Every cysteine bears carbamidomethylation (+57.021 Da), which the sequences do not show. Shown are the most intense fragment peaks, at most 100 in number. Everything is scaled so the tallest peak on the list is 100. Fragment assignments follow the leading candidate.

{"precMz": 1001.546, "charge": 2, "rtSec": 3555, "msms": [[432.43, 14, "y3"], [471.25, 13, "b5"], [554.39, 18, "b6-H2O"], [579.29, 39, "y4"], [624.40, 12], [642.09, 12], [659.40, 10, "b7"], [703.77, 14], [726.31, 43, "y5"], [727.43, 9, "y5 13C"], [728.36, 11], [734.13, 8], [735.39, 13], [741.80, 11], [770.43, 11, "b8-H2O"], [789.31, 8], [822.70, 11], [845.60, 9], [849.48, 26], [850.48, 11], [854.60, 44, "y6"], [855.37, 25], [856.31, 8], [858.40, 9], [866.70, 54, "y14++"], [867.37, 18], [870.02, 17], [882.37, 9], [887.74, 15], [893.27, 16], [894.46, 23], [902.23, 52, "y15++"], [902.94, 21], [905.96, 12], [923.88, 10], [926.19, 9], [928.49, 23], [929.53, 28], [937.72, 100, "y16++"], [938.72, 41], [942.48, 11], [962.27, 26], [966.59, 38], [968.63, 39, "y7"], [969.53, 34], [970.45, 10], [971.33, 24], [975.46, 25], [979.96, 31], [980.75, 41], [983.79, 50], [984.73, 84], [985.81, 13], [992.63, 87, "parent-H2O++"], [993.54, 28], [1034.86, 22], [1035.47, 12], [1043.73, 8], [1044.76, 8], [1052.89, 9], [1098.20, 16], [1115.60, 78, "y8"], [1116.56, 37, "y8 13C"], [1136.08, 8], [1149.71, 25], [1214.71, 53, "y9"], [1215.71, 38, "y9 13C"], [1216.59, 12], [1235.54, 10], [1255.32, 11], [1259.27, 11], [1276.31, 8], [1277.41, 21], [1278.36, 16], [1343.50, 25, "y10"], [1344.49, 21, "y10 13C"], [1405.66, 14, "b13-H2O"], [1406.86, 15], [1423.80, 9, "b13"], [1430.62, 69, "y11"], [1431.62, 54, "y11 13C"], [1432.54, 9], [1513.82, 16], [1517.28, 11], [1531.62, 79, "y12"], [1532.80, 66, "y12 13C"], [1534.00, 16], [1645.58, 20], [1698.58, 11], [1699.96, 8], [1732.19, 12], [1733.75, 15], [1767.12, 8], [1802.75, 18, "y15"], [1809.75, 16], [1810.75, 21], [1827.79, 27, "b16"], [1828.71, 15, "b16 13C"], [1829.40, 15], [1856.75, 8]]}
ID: KAASITSEVFNKFFKER [0.99]
Calculated mass: 2001.0684 Da
Backbone bonds with an ion: 14 of 16
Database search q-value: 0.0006
Protein: FACT complex subunit SPT16 (SUPT16H, Q9Y5B9)
Taxon: Homo sapiens
Stretches of unproven order: S4-I5, K15-E16

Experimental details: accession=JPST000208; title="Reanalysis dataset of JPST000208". Species of origin: Homo sapiens. Experimental condition: material: cultured cells; health: colorectal cancer; mixed cell lines: SW480 (non-metastatic) and SW620 (metastatic). Proteins were subjected to digestion with trypsin. Instrument of acquisition: LTQ Orbitrap Velos. Low-resolution MS/MS; allow 0.5 m/z on fragment masses.